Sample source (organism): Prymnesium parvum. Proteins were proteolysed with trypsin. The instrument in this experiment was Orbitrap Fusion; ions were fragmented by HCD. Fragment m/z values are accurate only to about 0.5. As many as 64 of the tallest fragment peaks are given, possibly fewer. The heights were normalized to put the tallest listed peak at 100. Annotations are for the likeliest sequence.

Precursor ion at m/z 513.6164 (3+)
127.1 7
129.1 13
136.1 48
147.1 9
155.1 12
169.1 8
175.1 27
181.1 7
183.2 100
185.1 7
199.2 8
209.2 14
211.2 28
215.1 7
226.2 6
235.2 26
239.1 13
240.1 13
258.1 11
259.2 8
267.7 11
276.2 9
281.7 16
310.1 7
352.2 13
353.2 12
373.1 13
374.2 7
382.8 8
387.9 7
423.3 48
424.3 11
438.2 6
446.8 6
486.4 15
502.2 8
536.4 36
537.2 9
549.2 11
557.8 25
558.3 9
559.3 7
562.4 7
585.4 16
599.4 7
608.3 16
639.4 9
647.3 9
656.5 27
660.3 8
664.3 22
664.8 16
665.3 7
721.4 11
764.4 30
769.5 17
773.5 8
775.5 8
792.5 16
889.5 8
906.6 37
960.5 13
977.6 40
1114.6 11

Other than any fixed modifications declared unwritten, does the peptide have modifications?
The answer is no.

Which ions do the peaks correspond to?
175.1: y1, 183.2: a2, 211.2: b2, 258.1: y2-H2O, 276.2: y2, 281.7: b5++, 387.9: y6-H2O++, 423.3: y3, 424.3: y3 iso1, 438.2: b8++, 502.2: b9++, 536.4: y4, 537.2: y4 iso1, 557.8: y9++, 562.4: b5, 599.4: y10-H2O++, 608.3: y10++, 664.3: y5, 664.8: y11++, 721.4: y12++, 775.5: y6-NH3, 792.5: y6, 889.5: y7-NH3, 906.6: y7, 960.5: y8-NH3, 977.6: y8, 1114.6: y9

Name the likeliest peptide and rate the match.
PILTHANQQIFTR (prob. 0.99)

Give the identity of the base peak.
m/z 183.2 is due to a2, that is, the first 2 residues (PI), charge 1+, minus CO.